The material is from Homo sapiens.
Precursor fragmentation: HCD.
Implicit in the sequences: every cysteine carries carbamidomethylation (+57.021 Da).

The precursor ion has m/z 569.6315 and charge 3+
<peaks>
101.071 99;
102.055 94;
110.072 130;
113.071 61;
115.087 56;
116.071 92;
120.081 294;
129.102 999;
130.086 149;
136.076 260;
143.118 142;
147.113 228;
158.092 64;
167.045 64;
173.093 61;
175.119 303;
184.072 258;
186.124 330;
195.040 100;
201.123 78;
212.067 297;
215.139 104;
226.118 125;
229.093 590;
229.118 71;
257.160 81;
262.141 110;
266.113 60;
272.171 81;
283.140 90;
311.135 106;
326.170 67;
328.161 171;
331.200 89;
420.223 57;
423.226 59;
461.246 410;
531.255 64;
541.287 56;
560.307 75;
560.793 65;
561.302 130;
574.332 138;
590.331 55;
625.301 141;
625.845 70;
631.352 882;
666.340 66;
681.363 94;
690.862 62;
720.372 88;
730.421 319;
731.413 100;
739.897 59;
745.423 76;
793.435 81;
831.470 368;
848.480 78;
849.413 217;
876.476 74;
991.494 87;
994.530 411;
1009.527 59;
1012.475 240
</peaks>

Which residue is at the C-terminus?
R = arginine.

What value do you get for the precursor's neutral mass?
1705.873 Da = 3 × (m/z − 1.00728).

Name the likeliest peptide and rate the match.
NNVEAGKYTVGLGQTR (0.99)

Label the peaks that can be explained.
175.119 y1 +R; 461.246 y4 +GQT; 574.332 y5 +L; 631.352 y6 +G; 730.421 y7 +V; 831.470 y8 +T; 994.530 y9 +Y; 590.331 y11²⁺ +GK; 625.845 y12²⁺ +A; 739.897 y14²⁺ +VE; 229.093 b2 +NN; 328.161 b3 +V; 158.092 y1-NH3; 681.363 y13-H2O²⁺; 212.067 b2-NH3; 311.135 b3-NH3; 186.124 int(GK); 201.123 int(TV); 229.118 int(VE); 257.160 int(AGK); 420.223 int(AGKY); 101.071 Imm-Q; 102.055 Imm-E; 136.076 Imm-Y

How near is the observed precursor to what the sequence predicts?
Error -1.2 ppm vs. calculated m/z 569.6322.